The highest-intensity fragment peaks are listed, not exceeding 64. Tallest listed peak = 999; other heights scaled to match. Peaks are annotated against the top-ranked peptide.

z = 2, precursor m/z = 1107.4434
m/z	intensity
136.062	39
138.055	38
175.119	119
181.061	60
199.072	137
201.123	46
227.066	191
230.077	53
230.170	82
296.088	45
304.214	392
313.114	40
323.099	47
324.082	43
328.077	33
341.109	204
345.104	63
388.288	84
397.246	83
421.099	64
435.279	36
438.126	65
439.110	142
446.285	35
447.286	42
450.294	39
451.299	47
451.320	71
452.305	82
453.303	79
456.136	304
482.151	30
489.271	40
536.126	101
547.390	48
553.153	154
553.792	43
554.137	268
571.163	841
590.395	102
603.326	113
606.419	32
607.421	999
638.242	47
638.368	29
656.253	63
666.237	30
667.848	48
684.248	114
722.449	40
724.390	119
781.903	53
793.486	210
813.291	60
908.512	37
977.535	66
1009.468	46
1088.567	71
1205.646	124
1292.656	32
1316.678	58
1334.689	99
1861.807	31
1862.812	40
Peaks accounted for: 607.42 y2, 571.16 b5-H3PO4, 456.14 b4-H3PO4, 793.49 y4, 341.11 b3-H3PO4, 227.07 b2-H3PO4, 1205.65 y8-H3PO4, 175.12 y1, 724.39 y10-H3PO4^2, 684.25 b6-H3PO4, 603.33 y8-H3PO4^2, 590.40 y2-NH3, 1334.69 y9-H3PO4, 977.54 y6-H3PO4, 345.10 int DND, 813.29 b7-H3PO4, 781.90 y11-H3PO4^2, 230.08 int DN, 667.85 y9-H3PO4^2, 553.79 y7-H3PO4^2, 722.45 y3, 908.51 y5
Proposed sequence: (ac)-S(ph)DNDDIEVES(ph)DADK(tmtpro)R
Probability correct: 0.99
Modified residues: acetylation on the N-terminus, phosphorylation on S1, phosphorylation on S10 and a TMTpro tag on K14 | Bonds covered: 5 of 14 | Source protein: Isoform 2 of Protein max (Max, P28574-2) | Location: 2-16 | Order not fixed by the main ion series: S1-S10

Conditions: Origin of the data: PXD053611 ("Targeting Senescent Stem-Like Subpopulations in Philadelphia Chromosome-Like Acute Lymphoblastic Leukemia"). The sample was obtained from Mus musculus. Peptides were produced with trypsin as the protease. Spectra were recorded on Q Exactive HF using HCD fragmentation.